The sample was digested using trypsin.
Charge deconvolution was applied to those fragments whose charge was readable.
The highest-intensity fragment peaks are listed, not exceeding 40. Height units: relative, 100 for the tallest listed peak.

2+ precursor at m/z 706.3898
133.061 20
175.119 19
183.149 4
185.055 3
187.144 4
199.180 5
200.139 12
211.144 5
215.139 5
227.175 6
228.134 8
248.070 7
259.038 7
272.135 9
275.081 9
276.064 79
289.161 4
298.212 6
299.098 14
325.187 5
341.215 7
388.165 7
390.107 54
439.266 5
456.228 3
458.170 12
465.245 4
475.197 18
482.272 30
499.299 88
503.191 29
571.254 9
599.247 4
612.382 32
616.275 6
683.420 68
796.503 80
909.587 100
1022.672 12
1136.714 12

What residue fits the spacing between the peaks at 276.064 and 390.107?
The gap comes to 114.043. The residue that fits is asparagine (N), residue mass 114.043.

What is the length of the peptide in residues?
12 residues in total.

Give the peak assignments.
- y1, 175.12
- int(IP-CO), 183.15
- int(IL-CO), 199.18
- int(NI-CO), 200.14
- int(IP), 211.14
- int(IL), 227.18
- int(NI), 228.13
- a2, 248.07
- y2-NH3, 272.14
- int(C[Carbamidomethyl]N), 275.08
- b2, 276.06
- y2, 289.16
- int(LLA), 298.21
- int(PLN), 325.19
- int(NIL), 341.22
- int(C[Carbamidomethyl]NI), 388.17
- b3, 390.11
- a4, 475.20
- y4-NH3, 482.27
- y4, 499.30
- b4, 503.19
- b5-NH3, 599.25
- y5, 612.38
- b5, 616.28
- y6, 683.42
- y7, 796.50
- y8, 909.59
- y9, 1022.67
- y10, 1136.71

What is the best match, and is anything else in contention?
{"DC[Carbamidomethyl]NILLAIPLNR": "99%"}

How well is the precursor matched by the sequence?
Since the calculated m/z is 706.3899, the error works out to -0.2 ppm.

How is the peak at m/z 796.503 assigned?
m/z 796.503 corresponds to y7, i.e. the last 7 residues (LAIPLNR), charge 1+.

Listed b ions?
b2, b3, b4 and b5.

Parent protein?
SFRICE_028457 (SFRICE_028457, A0A2H1W3U2, Spodoptera frugiperda), residues 359 to 370.